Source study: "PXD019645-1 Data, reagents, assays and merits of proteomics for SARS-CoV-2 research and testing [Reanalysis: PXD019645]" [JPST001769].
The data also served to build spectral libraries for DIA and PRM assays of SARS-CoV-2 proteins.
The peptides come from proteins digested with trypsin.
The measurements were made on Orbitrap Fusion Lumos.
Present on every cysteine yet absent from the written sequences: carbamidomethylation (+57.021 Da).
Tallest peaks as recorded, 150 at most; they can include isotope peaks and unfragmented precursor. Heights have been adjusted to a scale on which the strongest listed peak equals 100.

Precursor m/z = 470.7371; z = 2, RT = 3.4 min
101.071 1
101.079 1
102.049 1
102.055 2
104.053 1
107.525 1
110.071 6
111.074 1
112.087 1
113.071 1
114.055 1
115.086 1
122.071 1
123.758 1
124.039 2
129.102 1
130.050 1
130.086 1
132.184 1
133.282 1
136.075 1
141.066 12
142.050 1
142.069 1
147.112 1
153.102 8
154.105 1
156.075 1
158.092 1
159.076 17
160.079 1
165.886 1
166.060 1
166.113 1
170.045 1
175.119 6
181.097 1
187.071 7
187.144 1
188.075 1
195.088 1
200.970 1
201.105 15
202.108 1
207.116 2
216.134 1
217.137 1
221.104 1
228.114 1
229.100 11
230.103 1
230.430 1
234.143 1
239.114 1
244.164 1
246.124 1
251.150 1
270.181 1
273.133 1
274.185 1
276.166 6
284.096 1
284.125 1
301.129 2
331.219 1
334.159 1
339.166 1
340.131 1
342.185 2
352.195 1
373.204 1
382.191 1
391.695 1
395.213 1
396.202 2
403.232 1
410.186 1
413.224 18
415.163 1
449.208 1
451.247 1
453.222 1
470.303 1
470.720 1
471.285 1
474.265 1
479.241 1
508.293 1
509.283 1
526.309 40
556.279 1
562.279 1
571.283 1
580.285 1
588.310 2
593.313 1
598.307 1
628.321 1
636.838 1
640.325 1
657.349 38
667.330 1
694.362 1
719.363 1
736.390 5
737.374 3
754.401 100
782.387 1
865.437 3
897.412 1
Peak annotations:
y6 754.401
y4 526.309
y5 657.349
y3 413.224
a2 159.076
internal PM-28 201.105
internal PM 229.100
b2 187.071
imm H 110.071
y1 175.119
y2 276.166
y6-18 736.390
y6-17 737.374
y7-18 865.437
imm E 102.055
internal PML 342.185
y3-17 396.202
internal LH 251.150
y5-17 640.325
y4-17 509.283
b3 284.125
internal PM-28 iso1 202.108
internal PMLH 479.241
internal HT 239.114
a2 iso1 160.079
y4-18 508.293
imm M 104.053
internal LHT 352.195
y3-18 395.213
internal PM iso1 230.103
b4 415.163
y1-17 158.092
internal MLH 382.191
b2 iso1 188.075
imm R-17 112.087
internal HT-18 221.104
imm H iso1 111.074
Leading candidate: GEPMLHTR 99%
Chemical formula: C39H65N13O12S; Monoisotopic mass: 939.4596 Da; Precursor error: +0.0 ppm; Cleavages seen: 6 of 7; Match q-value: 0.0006; Residues whose order the peaks leave open: G1-E2